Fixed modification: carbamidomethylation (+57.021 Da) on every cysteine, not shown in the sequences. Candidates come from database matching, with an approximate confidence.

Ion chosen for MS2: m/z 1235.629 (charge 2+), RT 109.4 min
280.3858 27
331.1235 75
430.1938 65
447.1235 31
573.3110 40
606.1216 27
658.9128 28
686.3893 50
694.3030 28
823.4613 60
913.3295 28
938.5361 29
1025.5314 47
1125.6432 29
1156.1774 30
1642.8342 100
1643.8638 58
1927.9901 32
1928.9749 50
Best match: SENVLGEVGSGFK(+42.01)VAMHILNNGR
Confidence in the match: 90%
Modifications: acetylation on K13
Formula: C106H172N32O34S
Backbone bonds with an ion: 8 of 22
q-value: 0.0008
Protein match: Very long-chain specific acyl-CoA dehydrogenase, mitochondrial (ACADVL, P49748)
Protein's organism: Homo sapiens
Measured neutral mass: 2469.243 Da
Cleavage: one end was not made by the enzyme
Fragment matches: b3 (331.1235), b4 (430.1938), y5 (573.3110), y6 (686.3893), y7 (823.4613), y9 (1025.5314), y15 (1642.8342), y18 (1927.9901)

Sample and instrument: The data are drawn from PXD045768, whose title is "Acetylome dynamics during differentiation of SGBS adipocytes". Taxonomy: Homo sapiens. Experimental condition: strain: SGBS; material: differentiating adipocytes (cells); treatment: adipogenic differentiation; extract: acetyl-lysine immunoaffinity enriched peptides. Enzyme used for proteolysis: trypsin. Source instrument: Q Exactive HF.